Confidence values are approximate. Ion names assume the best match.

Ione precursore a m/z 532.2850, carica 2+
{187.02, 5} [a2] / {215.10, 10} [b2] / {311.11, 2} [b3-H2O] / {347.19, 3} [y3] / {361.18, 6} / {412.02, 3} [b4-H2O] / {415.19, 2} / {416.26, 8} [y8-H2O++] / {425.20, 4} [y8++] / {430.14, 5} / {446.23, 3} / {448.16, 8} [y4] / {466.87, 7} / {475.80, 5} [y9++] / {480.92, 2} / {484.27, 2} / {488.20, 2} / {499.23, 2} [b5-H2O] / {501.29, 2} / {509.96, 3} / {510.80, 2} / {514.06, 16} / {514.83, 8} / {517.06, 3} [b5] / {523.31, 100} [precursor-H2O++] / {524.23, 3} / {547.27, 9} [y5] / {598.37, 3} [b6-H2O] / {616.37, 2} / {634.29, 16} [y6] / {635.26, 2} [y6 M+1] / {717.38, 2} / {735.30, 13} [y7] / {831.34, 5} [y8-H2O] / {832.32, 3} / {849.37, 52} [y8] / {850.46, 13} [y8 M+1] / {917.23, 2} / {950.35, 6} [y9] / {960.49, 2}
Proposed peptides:
1) LTNTSVTAEK (prob. 99%)
Molecular formula: C44H78N12O18
Monoisotopic mass: 1062.5557 Da
Explained intensity: 78%
Bond coverage: 7 of 9
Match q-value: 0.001
Cleavage: one end was not made by the enzyme

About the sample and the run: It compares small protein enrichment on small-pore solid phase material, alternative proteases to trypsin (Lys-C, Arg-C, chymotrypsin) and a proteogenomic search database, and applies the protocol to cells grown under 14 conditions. The sample: organism: Bacillus subtilis; strain: 168 trp+; material: cells; extract: Arg-C digest; method: LTQ Orbitrap Elite, CID. Digestion: trypsin. Tandem mass spectra were obtained by CID. The fragment scans are low resolution (about ±0.5 m/z).